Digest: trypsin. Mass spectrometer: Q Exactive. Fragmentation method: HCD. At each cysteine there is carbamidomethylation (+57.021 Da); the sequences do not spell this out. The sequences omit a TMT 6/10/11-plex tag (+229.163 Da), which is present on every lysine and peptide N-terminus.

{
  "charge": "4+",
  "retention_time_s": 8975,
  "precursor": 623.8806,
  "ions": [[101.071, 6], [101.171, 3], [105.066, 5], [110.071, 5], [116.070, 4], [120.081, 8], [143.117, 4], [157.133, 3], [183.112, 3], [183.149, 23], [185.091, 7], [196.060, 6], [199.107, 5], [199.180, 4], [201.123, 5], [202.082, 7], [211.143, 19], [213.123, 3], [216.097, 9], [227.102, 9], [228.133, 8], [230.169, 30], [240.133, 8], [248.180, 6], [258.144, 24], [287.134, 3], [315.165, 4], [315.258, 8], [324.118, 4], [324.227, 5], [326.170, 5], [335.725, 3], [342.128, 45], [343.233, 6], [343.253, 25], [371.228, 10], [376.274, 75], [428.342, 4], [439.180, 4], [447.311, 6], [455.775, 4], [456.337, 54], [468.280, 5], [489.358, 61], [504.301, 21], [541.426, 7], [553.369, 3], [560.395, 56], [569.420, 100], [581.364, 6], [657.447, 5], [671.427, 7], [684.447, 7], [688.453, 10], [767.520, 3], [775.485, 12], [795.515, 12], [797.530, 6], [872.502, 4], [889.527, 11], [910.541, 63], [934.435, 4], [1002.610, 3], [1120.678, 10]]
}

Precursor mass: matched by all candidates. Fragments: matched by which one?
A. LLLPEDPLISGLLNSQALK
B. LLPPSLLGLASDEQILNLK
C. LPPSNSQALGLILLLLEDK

A, peptide LLLPEDPLISGLLNSQALK. Series b and y, matched ions: 13 for A, 4 for B and 2 for C.

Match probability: 99%
Ions assigned:
* 101.07 = imm. Q
* 183.11 = internal-IS-H2O
* 183.15 = internal-LP-CO
* 199.11 = internal-PE-CO
* 201.12 = internal-IS
* 202.08 = internal-NS
* 211.14 = internal-LP
* 216.10 = internal-SQ
* 227.10 = internal-PE
* 228.13 = internal-LN
* 230.17 = tag ion
* 240.13 = internal-ISG-H2O
* 258.14 = internal-ISG
* 287.13 = internal-SQA
* 315.17 = internal-LNS
* 315.26 = a1
* 324.12 = internal-PED-H2O
* 324.23 = internal-LLP
* 326.17 = internal-DPL
* 342.13 = internal-PED
* 343.25 = b1
* 371.23 = internal-LISG
* 376.27 = y1
* 428.34 = a2
* 439.18 = internal-PEDP
* 456.34 = b2
* 468.28 = internal-PLISG
* 489.36 = y2
* 541.43 = a3
* 560.40 = y3
* 569.42 = b3
* 581.36 = internal-PLISGL
* 671.43 = y4-NH3
* 688.45 = y4
* 767.52 = a5
* 775.49 = y5
* 795.52 = b5
* 872.50 = y6-NH3
* 889.53 = y6
* 910.54 = b6
* 1002.61 = y7
* 1120.68 = b8